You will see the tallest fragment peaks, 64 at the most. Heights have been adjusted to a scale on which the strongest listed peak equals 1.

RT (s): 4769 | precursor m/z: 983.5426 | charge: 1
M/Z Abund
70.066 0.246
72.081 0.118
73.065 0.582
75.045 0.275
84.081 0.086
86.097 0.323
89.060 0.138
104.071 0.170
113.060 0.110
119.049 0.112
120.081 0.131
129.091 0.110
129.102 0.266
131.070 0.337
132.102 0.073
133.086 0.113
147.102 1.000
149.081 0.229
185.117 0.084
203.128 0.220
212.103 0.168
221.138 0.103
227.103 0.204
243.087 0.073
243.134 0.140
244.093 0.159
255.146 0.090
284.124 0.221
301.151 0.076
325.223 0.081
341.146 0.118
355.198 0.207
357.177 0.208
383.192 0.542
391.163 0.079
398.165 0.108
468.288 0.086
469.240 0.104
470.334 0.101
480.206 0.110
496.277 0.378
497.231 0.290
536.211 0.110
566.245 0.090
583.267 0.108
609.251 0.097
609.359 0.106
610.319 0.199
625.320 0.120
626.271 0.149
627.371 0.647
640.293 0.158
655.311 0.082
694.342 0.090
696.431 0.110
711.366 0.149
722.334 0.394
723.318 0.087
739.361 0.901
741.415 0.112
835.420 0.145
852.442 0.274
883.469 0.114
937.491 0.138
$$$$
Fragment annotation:
| m/z | ion |
|---|---|
| 132.102 | y1 +L |
| 627.371 | y6 |
| 741.415 | y7 +N |
| 243.134 | b2 +LE |
| 357.177 | b3 +N |
| 583.267 | b5 +PE |
| 640.293 | b6 +G |
| 739.361 | b7 +V |
| 852.442 | b8 +I |
| 609.359 | y6-H2O |
| 566.245 | b5-NH3 |
| 722.334 | b7-NH3 |
| 835.420 | b8-NH3 |
| 711.366 | a7 |
| 284.124 | PEG internal |
| 341.146 | ENP internal |
| 383.192 | PEGV internal |
| 398.165 | NPEG internal |
| 496.277 | PEGVI internal |
| 70.066 | imm. P |
| 72.081 | imm. V |
| 86.097 | imm. L/I |
Best hit: LENPEGVIL (secure)
PTMs: none
Chemical formula: C44H74N10O15
Precursor error: +1.8 ppm
Matched intensity: 44%
Cleavages seen: 6 of 8
From protein: Multifunctional protein CAD (CAD, P27708)
Observed mass: 982.535 Da

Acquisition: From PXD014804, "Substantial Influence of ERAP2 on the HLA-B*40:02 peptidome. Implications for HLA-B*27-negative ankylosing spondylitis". Sample species: Homo sapiens. Sample conditions: strain: HMy2.C1R transfected with HLA-B*40:02; material: B lymphoblastoid cells; extract: HLA class I-bound peptides (W6/32 immunoaffinity, acid elution). Protease digestion: not performed. Acquired on Q Exactive with HCD.